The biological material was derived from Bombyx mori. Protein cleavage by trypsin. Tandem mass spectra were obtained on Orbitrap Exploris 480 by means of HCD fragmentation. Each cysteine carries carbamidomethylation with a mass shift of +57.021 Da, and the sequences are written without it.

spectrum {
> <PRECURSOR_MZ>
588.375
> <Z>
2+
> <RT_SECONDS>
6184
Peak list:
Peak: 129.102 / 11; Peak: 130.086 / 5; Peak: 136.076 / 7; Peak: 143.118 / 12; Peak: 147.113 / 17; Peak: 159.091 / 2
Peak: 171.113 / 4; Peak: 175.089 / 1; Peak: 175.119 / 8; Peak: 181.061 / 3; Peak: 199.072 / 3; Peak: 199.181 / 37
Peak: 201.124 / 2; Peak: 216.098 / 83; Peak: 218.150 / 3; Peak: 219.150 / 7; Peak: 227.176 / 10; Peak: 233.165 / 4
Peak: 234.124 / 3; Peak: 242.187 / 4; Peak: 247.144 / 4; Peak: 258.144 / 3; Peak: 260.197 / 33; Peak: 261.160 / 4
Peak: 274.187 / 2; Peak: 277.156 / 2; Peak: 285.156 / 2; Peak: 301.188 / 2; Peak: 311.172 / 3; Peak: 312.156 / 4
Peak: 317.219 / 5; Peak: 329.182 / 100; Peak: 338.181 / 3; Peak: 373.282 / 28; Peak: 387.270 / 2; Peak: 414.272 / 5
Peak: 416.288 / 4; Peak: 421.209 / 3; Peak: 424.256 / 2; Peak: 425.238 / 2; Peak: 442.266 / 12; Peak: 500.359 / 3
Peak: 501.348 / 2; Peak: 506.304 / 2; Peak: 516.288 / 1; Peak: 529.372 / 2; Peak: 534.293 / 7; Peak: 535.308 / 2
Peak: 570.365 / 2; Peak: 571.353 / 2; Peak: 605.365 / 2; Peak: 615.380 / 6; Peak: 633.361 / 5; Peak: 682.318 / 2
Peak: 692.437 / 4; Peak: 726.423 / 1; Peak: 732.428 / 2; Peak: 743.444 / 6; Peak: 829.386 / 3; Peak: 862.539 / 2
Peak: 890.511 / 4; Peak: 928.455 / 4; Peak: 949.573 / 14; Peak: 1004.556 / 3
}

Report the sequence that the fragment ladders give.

Converting the precursor at m/z 588.375 (2+) to neutral mass gives 1174.735 Da.

From the C-terminus, the y series, with water plus one proton (19.018) as its origin:
y1 147.113: +128.095 = K
y2 218.150: +71.037 = A
y3 317.219: +99.069 = V
y4 416.288: +99.069 = V
y5 529.372: +113.084 = L/I
y6 692.437: +163.065 = Y
y8 862.539: +170.102 = possibly A + V, or G + L/I
y9 949.573: +87.034 = S
Last y -> MH+ (whole peptide): 226.17 = a gap consistent with L/I + L/I

These steps get as far as (226.17 Da)S(170.102 Da)YLVVAK, leaving the gaps open. Mass does not tell L from I, so L stands for either.

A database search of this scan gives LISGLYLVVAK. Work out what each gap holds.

LI weighs 226.168, for the gap of 226.17.
GL weighs 170.106, for the gap of 170.102.
Peptide mass: 1174.733 Da (calculated).

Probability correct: 99%
Fragment matches: 147.113 -> y1, 218.150 -> y2, 317.219 -> y3, 416.288 -> y4, 529.372 -> y5, 692.437 -> y6, 862.539 -> y8, 949.573 -> y9, 227.176 -> b2, 129.102 -> y1-H2O, 130.086 -> y1-NH3, 201.124 -> y2-NH3, 199.181 -> a2, 258.144 -> internal-ISG, 421.209 -> internal-SGLY, 136.076 -> imm. Y